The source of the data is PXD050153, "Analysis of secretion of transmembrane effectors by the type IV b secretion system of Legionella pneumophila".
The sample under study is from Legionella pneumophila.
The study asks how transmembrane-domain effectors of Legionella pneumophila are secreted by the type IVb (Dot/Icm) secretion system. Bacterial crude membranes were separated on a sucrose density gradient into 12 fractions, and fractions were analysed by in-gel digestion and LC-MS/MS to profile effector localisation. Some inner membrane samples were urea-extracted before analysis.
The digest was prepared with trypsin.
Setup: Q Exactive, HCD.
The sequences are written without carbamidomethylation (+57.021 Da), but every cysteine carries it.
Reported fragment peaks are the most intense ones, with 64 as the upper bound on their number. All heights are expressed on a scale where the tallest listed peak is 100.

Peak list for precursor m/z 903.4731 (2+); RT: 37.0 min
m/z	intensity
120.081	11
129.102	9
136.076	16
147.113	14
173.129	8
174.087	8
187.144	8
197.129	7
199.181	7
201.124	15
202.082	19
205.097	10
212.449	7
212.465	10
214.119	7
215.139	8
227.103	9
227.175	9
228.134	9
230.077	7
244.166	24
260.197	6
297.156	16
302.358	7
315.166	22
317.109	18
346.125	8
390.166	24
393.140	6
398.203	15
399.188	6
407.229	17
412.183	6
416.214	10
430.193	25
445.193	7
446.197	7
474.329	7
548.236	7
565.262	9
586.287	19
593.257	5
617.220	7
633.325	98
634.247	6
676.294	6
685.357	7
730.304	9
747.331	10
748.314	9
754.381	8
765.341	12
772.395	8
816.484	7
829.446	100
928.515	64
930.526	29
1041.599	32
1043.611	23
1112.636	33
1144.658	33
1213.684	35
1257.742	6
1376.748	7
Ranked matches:
1. LSNDYTAIVPVPEYPK | 99%
Mods: none
Calculated monoisotopic mass: 1804.9247 Da
Matched intensity: 70%
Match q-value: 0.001
Order not fixed by the main ion series: L1-S2, P10-V11, P12-E13
What each peak is:
m/z 129.102: y1-H2O
m/z 136.076: imm Y
m/z 147.113: y1
m/z 173.129: a2
m/z 174.087: int(SN-CO)
m/z 197.129: int(VP)
m/z 201.124: b2
m/z 202.082: int(SN)
m/z 227.103: int(PE)
m/z 230.077: int(ND)
m/z 244.166: y2
m/z 297.156: b3-H2O
m/z 315.166: b3
m/z 317.109: int(SND)
m/z 390.166: int(PEY)
m/z 393.140: int(NDY)
m/z 407.229: y3
m/z 412.183: b4-H2O
m/z 430.193: b4
m/z 565.262: a5
m/z 586.287: int(PVPEY)
m/z 593.257: b5
m/z 633.325: y5
m/z 676.294: b6-H2O
m/z 747.331: b7-H2O
m/z 748.314: b7-NH3
m/z 765.341: b7
m/z 829.446: y7
m/z 928.515: y8
m/z 1041.599: y9
m/z 1112.636: y10
m/z 1213.684: y11
m/z 1376.748: y12